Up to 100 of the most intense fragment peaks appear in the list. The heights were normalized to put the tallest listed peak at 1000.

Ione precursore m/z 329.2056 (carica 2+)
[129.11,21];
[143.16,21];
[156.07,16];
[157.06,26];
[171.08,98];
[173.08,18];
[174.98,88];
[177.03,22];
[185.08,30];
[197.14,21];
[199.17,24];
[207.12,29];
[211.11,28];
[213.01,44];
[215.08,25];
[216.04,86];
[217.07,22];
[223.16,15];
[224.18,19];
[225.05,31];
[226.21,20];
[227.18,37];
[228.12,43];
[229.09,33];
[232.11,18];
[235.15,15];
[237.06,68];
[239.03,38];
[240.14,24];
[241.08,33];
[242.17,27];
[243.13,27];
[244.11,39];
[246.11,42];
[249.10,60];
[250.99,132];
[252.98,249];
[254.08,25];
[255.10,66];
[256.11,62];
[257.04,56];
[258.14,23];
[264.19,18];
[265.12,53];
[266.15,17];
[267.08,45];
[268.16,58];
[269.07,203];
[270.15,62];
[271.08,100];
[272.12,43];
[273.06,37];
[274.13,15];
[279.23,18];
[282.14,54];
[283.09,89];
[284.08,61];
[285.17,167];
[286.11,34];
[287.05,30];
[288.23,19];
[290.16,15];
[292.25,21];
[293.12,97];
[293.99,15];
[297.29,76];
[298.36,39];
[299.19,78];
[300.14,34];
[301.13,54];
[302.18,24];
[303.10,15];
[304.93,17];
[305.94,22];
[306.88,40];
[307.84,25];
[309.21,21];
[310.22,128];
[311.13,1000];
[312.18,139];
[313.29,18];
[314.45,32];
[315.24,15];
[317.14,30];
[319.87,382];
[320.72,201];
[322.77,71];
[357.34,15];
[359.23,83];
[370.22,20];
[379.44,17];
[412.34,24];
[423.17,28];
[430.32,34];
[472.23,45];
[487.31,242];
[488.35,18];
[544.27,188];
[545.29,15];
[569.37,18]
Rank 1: LGGALAR
Est. probability: 0.50
Alternatives: LGGAIAR (prob. 0.50)
Mass alone cannot separate the I and L versions.
Interpreted peaks for the leading candidate:
mz,ion
174.98,y1
246.11,y2
359.23,y3
430.32,y4
487.31,y5
544.27,y6
171.08,b2
299.19,b4
319.87,parent-18(2+)
488.35,y5 M+1
545.29,y6 M+1

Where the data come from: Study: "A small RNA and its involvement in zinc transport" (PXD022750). The biological source of the sample is Haloferax volcanii. Conditions of this sample: strain: H66; genotype: wild type; material: cells; extract: cytosolic fraction; medium: Hv-Ca medium with uracil; time: exponential phase (OD650 0.6-0.74). Proteolysis: trypsin. Tandem mass spectra were obtained on LTQ Orbitrap Velos by means of CID fragmentation. Fragment tolerance: 0.5 m/z.